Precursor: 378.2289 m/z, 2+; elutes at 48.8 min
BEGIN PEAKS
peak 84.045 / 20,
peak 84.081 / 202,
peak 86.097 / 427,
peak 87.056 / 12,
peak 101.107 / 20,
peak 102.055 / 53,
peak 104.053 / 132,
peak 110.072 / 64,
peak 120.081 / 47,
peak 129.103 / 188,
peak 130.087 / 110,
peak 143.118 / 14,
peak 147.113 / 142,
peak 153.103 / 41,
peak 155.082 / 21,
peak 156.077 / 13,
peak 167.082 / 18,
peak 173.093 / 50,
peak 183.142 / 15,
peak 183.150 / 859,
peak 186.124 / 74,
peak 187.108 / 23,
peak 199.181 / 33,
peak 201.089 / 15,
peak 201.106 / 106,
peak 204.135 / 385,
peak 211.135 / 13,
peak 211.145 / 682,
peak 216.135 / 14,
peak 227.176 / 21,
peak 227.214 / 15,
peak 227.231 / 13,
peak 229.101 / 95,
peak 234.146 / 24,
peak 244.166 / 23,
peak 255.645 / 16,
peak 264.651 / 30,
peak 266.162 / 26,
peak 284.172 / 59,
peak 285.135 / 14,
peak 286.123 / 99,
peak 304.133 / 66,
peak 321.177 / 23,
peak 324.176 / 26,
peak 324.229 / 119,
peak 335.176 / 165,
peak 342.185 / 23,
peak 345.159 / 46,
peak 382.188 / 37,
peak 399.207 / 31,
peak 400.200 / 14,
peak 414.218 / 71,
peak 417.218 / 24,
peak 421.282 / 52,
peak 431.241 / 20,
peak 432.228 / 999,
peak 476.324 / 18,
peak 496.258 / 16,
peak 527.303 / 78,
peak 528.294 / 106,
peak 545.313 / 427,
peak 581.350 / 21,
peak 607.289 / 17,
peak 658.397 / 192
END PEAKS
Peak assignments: 84.081 is imm. K-NH3 | 86.097 is imm. L/I | 101.107 is imm. K | 104.053 is imm. M | 129.103 is y1-H2O | 130.087 is y1-NH3 | 147.113 is y1 | 183.150 is a2 | 186.124 is y2-H2O | 187.108 is y2-NH3 | 199.181 is internal LL-CO | 201.106 is internal PM-CO | 204.135 is y2 | 211.145 is b2 | 227.176 is internal LL | 229.101 is internal PM | 286.123 is internal PMG | 324.229 is b3 | 335.176 is y3 | 342.185 is internal LPM | 399.207 is internal LPMG | 414.218 is y4-H2O | 421.282 is b4 | 432.228 is y4 | 545.313 is y5 | 658.397 is y6
Peptide call: PLLPMGK (prob. 0.99)
Modified residues: none
Calculated monoisotopic mass: 754.4411 Da
Bond coverage: 6 of 6
Order not fixed by the main ion series: none

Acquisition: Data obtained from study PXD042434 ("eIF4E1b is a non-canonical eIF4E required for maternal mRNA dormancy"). The specimen is from Danio rerio. The protease used was trypsin. Spectra were acquired by HCD fragmentation.